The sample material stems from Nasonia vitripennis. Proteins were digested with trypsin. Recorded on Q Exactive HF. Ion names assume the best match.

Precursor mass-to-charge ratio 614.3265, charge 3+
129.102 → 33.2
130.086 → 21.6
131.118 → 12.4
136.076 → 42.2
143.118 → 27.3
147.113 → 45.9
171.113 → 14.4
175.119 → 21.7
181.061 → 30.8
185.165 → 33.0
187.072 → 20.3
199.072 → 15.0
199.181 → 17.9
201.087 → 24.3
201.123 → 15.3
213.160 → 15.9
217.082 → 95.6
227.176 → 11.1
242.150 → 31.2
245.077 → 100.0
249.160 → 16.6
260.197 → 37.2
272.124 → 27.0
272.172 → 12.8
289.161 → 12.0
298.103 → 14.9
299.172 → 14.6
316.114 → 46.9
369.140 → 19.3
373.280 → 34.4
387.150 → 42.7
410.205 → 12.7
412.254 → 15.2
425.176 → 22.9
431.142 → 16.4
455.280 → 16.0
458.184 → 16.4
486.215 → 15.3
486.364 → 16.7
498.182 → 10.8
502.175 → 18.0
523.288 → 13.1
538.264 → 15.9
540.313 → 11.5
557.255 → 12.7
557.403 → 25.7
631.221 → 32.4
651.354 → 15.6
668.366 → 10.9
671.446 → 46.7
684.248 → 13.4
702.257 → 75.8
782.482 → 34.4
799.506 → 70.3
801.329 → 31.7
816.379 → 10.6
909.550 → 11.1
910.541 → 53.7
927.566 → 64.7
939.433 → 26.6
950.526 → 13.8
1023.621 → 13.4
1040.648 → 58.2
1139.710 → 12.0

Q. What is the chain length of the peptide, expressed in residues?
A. Residues: 17.

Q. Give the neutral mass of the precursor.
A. 1839.958 Da, which is the difference m/z − 1.00728 multiplied by 3.

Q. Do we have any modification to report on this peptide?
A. No, none.

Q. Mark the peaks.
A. y(1) +K at 147.113 | y(2) +L at 260.197 | y(3) +L at 373.280 | y(4) +L at 486.364 | y(5) +A at 557.403 | y(6) +N at 671.446 | y(7) +Q at 799.506 | y(8) +Q at 927.566 | y(9) +L at 1040.648 | y(10) +V at 1139.710 | b(2) +DE at 245.077 | b(3) +A at 316.114 | b(4) +D at 431.142 | b(5) +A at 502.175 | b(6) +E at 631.221 | b(7) +A at 702.257 | b(8) +V at 801.329 | y(1)-H2O at 129.102 | y(1)-NH3 at 130.086 | y(7)-NH3 at 782.482 | y(8)-NH3 at 910.541 | y(9)-NH3 at 1023.621 | b(3)-H2O at 298.103 | b(7)-H2O at 684.248 | a(2) at 217.082 | internal AV-CO at 143.118 | internal AV at 171.113 | internal VL-CO at 185.165 | internal AD at 187.072 | internal LL-CO at 199.181 | internal EA at 201.087 | internal VL at 213.160 | internal LL at 227.176 | internal LQ at 242.150 | internal AEA at 272.124 | internal NAL at 299.172 | internal EADA at 387.150 | internal AVLQ at 412.254

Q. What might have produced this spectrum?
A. {"DEADAEAVLQQNALLLK": 0.99}